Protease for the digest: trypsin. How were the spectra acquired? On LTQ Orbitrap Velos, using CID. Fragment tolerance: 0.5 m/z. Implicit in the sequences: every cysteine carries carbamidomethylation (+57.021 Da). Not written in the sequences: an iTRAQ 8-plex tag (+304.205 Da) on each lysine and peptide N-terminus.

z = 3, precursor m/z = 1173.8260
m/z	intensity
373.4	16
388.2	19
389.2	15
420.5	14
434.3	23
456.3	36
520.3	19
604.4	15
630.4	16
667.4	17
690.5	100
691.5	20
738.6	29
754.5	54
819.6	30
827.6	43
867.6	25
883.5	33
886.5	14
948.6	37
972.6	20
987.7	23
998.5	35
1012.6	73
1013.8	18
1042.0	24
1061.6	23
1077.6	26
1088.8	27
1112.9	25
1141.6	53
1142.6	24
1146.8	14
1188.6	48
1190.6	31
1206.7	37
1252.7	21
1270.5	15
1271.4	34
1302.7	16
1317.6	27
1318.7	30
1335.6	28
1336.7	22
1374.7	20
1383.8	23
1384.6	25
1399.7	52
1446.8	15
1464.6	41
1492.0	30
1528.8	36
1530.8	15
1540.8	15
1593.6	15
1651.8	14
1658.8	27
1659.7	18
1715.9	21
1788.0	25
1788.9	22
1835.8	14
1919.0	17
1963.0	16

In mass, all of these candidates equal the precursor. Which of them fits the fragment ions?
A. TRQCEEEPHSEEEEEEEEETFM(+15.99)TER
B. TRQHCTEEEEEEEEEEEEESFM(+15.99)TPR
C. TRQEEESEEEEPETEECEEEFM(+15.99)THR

Select B (TRQHCTEEEEEEEEEEEEESFM(+15.99)TPR). For the b and y ions, the match counts are 6 for A, 18 for B and 5 for C.

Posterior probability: 0.99
Peaks accounted for:
ion	m/z
y3+	373.4
y4+	520.3
y5+	667.4
b3+	690.5
b3+ isotope	691.5
b9++	738.6
y6+	754.5
b4+	827.6
b11++	867.6
y7+	883.5
b5+ or b13-H2O++	987.7
y8+	1012.6
y8+ isotope	1013.8
b6+	1088.8
y9+	1141.6
y9+ isotope	1142.6
y10-H2O+	1252.7
b19-H2O++	1374.7
b19++	1383.8
y11+	1399.7
y12+	1528.8
b11-H2O+	1715.9